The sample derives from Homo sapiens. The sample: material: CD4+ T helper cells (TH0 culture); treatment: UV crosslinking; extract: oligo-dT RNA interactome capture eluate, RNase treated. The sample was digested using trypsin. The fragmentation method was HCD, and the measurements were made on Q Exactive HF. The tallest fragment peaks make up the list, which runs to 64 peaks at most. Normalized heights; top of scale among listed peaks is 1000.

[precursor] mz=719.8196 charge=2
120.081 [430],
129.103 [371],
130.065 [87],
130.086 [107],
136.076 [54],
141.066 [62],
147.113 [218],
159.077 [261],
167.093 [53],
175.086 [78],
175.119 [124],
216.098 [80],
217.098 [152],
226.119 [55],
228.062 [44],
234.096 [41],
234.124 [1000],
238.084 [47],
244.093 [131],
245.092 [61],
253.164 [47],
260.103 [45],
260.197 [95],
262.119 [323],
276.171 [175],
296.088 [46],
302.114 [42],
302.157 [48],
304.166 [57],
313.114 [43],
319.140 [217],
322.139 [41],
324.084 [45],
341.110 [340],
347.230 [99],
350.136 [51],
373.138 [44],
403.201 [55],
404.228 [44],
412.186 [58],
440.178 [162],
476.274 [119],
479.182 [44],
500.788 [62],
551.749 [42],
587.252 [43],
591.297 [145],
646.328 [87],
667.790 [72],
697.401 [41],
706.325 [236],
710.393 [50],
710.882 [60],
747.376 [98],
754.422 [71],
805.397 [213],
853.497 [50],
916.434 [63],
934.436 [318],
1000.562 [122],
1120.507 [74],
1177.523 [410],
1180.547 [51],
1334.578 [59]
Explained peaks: {"234.124": "a2", "120.081": "imm. F", "1177.523": "y10", "129.103": "y1-18", "262.119": "b2", "934.436": "y8", "706.325": "y6", "147.113": "y1", "319.140": "b3", "805.397": "y7", "591.297": "y5", "244.093": "internal-GE(cam)", "476.274": "y4", "130.086": "y1-17", "347.230": "y3", "260.197": "y2", "216.098": "internal-GE(cam)-28", "1120.507": "y9", "916.434": "y8-18", "245.092": "b2-17", "403.201": "y7^2", "373.138": "internal-GE(cam)E", "551.749": "y9-18^2", "302.114": "b3-17"}
Likeliest peptide: NFGE(cam)EVDDESLK
Match probability: 0.90
Formula: C60H91N15O26; Mass error: -0.9 ppm; Explained intensity: 61%; Bonds covered: 10 of 11; Taxon: Homo sapiens; Measured neutral mass: 1437.625 Da; Stretches of unproven order: N1-F2